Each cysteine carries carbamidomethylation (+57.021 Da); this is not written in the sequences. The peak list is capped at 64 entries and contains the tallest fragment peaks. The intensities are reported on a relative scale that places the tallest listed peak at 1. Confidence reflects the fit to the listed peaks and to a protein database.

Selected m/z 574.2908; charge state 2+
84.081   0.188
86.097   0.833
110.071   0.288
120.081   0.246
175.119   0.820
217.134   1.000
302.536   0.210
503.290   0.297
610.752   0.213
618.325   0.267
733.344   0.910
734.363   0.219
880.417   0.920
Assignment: VAPFDDTQVR [99%]
Mods: none
Chemical formula: C50H78N14O17
Calculated monoisotopic mass: 1146.5669 Da
Error: +0.1 ppm
Share of listed intensity explained: 54%
Cleavages seen: 5 of 9
Precursor neutral mass: 1146.567 Da
Stretches of unproven order: V1-P3, T7-V9
Peak assignments:
175.119	y(1)
503.290	y(4)
618.325	y(5)
733.344	y(6)
880.417	y(7)
120.081	immonium F

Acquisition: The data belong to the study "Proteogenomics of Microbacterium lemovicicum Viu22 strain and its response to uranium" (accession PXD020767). Taxon: Microbacterium sp. LEw-1055. Sample details: strain: Viu22. Protein cleavage by trypsin. These spectra were measured on Q Exactive HF.